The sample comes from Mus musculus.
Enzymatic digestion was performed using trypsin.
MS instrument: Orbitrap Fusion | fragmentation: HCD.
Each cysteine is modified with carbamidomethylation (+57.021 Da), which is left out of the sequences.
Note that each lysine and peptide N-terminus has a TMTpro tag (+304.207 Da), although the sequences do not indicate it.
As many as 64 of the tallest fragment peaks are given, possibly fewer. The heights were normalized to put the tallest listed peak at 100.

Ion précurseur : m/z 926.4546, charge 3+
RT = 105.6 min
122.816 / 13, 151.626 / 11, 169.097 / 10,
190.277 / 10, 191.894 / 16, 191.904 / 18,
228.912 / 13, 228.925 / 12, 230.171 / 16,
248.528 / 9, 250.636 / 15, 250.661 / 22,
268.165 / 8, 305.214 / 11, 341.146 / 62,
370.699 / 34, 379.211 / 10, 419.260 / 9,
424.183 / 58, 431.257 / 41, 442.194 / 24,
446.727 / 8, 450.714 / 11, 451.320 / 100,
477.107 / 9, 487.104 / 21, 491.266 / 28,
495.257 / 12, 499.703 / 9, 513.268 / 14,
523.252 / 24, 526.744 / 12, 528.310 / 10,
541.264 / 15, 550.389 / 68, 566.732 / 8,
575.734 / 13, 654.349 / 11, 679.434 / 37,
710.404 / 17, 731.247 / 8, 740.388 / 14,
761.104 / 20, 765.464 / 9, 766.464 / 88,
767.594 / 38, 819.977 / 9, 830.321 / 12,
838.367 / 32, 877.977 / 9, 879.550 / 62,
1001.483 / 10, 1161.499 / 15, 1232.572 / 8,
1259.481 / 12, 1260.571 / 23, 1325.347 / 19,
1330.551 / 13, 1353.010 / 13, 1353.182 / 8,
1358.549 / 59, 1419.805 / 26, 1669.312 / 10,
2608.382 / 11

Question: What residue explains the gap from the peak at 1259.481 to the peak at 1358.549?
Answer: With a residue mass of 99.068, valine (V) matches the gap of 99.068.

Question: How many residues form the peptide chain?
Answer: The peptide has 20 residues.

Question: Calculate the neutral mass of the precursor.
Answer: 2776.342 Da, which is the difference m/z − 1.00728 multiplied by 3.

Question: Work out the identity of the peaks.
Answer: y1 (451.320), y2 (550.389), y3 (679.434), y4 (766.464), y5 (879.550), y11 (1419.805), y11++ (710.404), b5 (838.367), b8 (1259.481), b9 (1358.549), b2-H3PO4 (431.257), b3-H3PO4 (528.310), b5-H3PO4 (740.388), b8-H3PO4 (1161.499), b9-H3PO4 (1260.571), a9 (1330.551), internal-PA (169.097), internal-VPA (268.165), internal-PAGD (341.146), internal-PAGDT (442.194), internal-PAGDTV (541.264), internal-PPDCTC (731.247), intact tag (305.214)

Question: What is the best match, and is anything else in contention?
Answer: GS[Phospho]PPDCTCVPAGDTVISEVK
Posterior probability: 99%

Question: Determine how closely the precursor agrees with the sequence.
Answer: Using the theoretical m/z of 926.4509, one obtains an error of +4.0 ppm.

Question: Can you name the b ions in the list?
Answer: b5, b8 and b9.

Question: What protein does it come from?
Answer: Microtubule-actin cross-linking factor 1, isoforms 6/7 (Macf1, Q69ZZ9), residues 411 to 430.

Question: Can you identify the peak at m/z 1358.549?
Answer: The peak at m/z 1358.549 belongs to b9, i.e. the first 9 residues (GSPPDCTCV), charge 1+.